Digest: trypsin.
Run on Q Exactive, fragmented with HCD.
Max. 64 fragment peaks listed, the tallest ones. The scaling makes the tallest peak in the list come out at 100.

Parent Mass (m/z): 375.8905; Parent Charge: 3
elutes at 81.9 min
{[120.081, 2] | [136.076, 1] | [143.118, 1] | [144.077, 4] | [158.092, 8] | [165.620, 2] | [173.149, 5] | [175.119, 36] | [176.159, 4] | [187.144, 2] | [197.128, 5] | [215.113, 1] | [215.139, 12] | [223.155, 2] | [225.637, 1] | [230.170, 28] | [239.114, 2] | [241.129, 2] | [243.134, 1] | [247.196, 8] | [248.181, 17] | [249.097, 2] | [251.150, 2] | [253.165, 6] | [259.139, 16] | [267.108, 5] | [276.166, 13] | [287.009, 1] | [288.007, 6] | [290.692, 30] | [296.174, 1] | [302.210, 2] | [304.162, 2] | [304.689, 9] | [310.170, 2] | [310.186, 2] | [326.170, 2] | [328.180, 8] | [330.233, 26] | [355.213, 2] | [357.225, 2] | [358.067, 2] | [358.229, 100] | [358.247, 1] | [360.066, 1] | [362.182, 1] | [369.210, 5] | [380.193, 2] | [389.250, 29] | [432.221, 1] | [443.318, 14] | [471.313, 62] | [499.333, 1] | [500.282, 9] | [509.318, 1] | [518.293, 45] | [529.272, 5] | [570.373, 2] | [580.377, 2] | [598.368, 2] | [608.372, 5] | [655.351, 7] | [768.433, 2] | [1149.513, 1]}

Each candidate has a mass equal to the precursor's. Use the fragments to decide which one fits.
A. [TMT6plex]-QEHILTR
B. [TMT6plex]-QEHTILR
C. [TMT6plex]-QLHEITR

C, namely [TMT6plex]-QLHEITR. Matched b and y ions stand at 6 for A, 3 for B and 12 for C.

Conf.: secure
Labelled peaks:
158.092  y(1)-17
175.119  y(1)
187.144  int IT-28
197.128  int IT-18
215.139  int IT
223.155  int LH-28
230.170  intact tag
239.114  int HE-28
243.134  int EI
249.097  int HE-18
251.150  int LH
259.139  y(2)-17
267.108  int HE
276.166  y(2)
296.174  b(3)-17^2
304.689  b(3)^2
328.180  y(5)^2
330.233  a(1)
358.229  b(1)
362.182  int LHE-18
369.210  b(4)^2
380.193  int LHE
389.250  y(3)
443.318  a(2)
471.313  b(2)
500.282  y(4)-18
518.293  y(4)
580.377  a(3)
608.372  b(3)
655.351  y(5)
768.433  y(6)